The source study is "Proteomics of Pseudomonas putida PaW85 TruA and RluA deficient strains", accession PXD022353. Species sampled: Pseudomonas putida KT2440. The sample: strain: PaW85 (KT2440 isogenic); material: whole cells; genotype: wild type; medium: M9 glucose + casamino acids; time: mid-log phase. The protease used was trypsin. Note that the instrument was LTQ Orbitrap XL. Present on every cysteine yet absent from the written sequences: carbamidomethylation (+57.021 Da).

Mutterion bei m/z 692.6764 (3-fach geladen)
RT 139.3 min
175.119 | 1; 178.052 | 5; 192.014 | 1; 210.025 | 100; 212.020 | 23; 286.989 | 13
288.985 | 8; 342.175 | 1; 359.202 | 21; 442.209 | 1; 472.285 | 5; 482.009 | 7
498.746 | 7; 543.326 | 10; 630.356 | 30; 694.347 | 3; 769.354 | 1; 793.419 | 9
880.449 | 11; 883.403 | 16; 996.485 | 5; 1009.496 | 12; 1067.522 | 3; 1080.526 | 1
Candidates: {"TYRNYANLAESYSAIPSR": "99%"}
Calculated mass: 2075.0072 Da
Precursor mass error: +0.1 ppm
Matched intensity: 46%
Bond coverage: 11 of 17
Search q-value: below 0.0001
Source protein: Aminoglycoside phosphotransferase domain-containing protein (PP_4684, Q88DY4)
Organism: Pseudomonas putida
Precursor neutral mass: 2075.007 Da
Interpreted peaks:
175.119 | 1 (y1); 178.052 | 5 (?); 192.014 | 1 (?); 210.025 | 100 (?); 212.020 | 23 (?); 286.989 | 13 (?)
288.985 | 8 (?); 342.175 | 1 (y3-17); 359.202 | 21 (y3); 442.209 | 1 (b7^2); 472.285 | 5 (y4); 482.009 | 7 (?)
498.746 | 7 (b8^2); 543.326 | 10 (y5); 630.356 | 30 (y6); 694.347 | 3 (?); 769.354 | 1 (b6); 793.419 | 9 (y7)
880.449 | 11 (y8); 883.403 | 16 (b7); 996.485 | 5 (b8); 1009.496 | 12 (y9); 1067.522 | 3 (b9); 1080.526 | 1 (y10)